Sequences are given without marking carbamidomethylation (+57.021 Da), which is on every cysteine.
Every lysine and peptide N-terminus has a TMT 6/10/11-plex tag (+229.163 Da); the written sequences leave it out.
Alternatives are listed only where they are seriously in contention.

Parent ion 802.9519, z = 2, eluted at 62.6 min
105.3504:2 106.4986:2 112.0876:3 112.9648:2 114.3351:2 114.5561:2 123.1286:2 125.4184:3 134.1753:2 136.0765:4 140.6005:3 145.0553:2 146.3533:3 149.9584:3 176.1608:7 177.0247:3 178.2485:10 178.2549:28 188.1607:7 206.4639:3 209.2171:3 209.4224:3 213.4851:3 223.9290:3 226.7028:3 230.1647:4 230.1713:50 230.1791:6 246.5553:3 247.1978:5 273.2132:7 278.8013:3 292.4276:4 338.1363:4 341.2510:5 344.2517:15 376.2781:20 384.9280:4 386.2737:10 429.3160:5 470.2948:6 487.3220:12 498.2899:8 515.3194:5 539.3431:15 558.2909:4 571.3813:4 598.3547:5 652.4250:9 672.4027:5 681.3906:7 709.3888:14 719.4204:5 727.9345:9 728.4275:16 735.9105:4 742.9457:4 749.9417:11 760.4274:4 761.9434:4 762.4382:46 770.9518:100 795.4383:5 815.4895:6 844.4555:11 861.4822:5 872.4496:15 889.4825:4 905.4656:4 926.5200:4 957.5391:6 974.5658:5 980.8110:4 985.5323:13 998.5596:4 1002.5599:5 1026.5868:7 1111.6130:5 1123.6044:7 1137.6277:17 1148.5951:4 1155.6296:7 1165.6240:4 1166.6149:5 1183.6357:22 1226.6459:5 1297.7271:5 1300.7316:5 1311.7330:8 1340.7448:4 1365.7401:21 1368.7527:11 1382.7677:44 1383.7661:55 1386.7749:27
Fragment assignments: parent-CH4SO(2+) = 770.9518 | intact tag = 230.1713 | y1 = 376.2781 | y2 = 539.3431 | a2 = 487.3220 | b1 = 386.2737 | y3 = 652.4250 | b2-NH3 = 498.2899 | y7-CH4SO = 1155.6296 | y6-CH4SO = 1026.5868 | y4 = 815.4895 | b3-CH4SO = 598.3547 | b6-CH4SO = 1002.5599 | b2 = 515.3194 | b5-CH4SO = 889.4825 | y5-NH3 = 926.5200 | b7-CH4SO = 1165.6240 | Imm-Y = 136.0765 | Imm-R-NH3 = 112.0876
Hits:
1. REM[Oxidation]QYLYK, highly likely
Explained intensity: 31%
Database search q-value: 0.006
Order not fixed by the main ion series: M3-Q4

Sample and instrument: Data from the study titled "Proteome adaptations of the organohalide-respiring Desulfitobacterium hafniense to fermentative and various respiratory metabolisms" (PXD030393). The sample derives from Desulfitobacterium hafniense DCB-2. Sample details: strain: DCB-2; material: cells; extract: OFF-Gel peptide fraction; fraction: 12. Enzyme used for proteolysis: trypsin. Instrument used: Orbitrap Fusion Lumos. Fragmentation used: HCD.